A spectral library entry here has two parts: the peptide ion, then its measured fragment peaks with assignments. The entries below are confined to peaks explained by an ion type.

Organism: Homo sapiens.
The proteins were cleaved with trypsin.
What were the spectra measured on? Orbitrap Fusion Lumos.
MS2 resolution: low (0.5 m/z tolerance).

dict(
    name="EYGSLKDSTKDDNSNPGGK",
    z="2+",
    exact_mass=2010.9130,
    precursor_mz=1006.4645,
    x=np.array([997.78,204.08,358.27,186.16,1334.71,942.39,788.36,1224.78,793.55,673.40,860.40,1335.66,359.17,129.15,732.17,903.55,419.34,516.28,1219.66,472.28,1132.66,522.29,559.26,880.40,794.44,265.27,775.38,981.32]),
    ab=np.array([1.00,0.56,0.55,0.18,0.14,0.14,0.13,0.12,0.12,0.11,0.10,0.09,0.08,0.08,0.08,0.07,0.07,0.07,0.07,0.06,0.06,0.06,0.06,0.06,0.06,0.06,0.06,0.06]),
    label=["precursor-H2O^2+","y2","y4","y2-H2O","y13","y18^2+","y8","b11","b7","y7","y17^2+","y13 isotope","y4 isotope","y1-H2O","y14^2+","y9","b4-H2O","y10^2+","y12","y5","y11","a5","y6","b8","b7 isotope","a2","b7-H2O","b9"]
)
Match probability: 99%

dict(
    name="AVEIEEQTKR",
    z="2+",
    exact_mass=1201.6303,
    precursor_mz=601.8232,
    x=np.array([790.38,1032.54,516.97,143.12,171.10,903.49,300.12,1033.52,507.91,661.33,791.38,904.48,452.41,566.37,592.95,175.17,532.36,1014.51,662.41,385.28,413.23,285.15,533.43,773.42,395.74,542.36,515.32]),
    ab=np.array([1.00,0.87,0.77,0.76,0.61,0.56,0.53,0.53,0.48,0.39,0.36,0.29,0.29,0.26,0.24,0.19,0.15,0.14,0.13,0.09,0.08,0.07,0.07,0.07,0.06,0.05,0.05]),
    label=["y6","y8","y8^2+","a2","b2","y7","b3","y8 isotope","y8-H2O^2+","y5","y6 isotope","y7 isotope","y7^2+","y9^2+","precursor-H2O^2+","y1","y4","y8-H2O","y5 isotope","a4","b4","y2-H2O","y4 isotope","y6-NH3","y6^2+","b5","y4-NH3"]
)
Match probability: 99%